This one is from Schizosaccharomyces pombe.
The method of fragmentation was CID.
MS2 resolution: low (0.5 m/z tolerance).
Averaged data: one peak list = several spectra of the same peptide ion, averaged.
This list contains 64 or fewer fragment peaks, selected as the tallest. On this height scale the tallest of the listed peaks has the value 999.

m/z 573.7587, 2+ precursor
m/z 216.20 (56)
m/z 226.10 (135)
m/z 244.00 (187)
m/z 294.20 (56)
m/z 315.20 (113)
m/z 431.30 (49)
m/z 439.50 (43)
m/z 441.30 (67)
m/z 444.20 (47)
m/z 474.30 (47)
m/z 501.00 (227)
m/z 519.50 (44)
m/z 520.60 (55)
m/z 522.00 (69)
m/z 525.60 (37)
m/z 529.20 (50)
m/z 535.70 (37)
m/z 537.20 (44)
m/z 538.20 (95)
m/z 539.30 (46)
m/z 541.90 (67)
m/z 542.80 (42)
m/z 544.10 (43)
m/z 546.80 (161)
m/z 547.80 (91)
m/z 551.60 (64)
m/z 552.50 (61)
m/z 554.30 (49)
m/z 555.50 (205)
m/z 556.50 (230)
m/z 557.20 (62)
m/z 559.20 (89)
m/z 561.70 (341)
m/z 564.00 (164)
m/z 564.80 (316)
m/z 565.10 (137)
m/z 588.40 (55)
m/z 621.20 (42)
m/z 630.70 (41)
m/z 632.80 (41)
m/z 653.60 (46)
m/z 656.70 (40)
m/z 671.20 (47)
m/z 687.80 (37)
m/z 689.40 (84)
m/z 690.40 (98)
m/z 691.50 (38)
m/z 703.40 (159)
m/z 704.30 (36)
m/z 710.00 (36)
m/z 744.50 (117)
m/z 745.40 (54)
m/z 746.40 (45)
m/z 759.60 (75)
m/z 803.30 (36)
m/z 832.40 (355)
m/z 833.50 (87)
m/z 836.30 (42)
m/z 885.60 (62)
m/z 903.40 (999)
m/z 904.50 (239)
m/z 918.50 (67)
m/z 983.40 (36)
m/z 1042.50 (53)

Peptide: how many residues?
9 residues.

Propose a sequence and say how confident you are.
NEAEDFFFK (confidence 99%)

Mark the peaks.
a2	216.20
b2-H2O	226.10
b2	244.00
y2	294.20
b3	315.20
y3	441.30
b4	444.20
b5	559.20
prec-H2O++	564.80
y4	588.40
y5	703.40
y5 13C	704.30
y6	832.40
y6 13C	833.50
b7-NH3	836.30
y7	903.40
y7 13C	904.50
b8-NH3	983.40

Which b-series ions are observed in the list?
b2, b3, b4 and b5.

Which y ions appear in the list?
y2, y3, y4, y5, y6 and y7.

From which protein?
N-acetyltransferase aca1 (aca1, Q09927), residues 61 to 69.

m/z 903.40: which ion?
At m/z 903.40: y7, corresponding to the last 7 residues (AEDFFFK), charge 1+.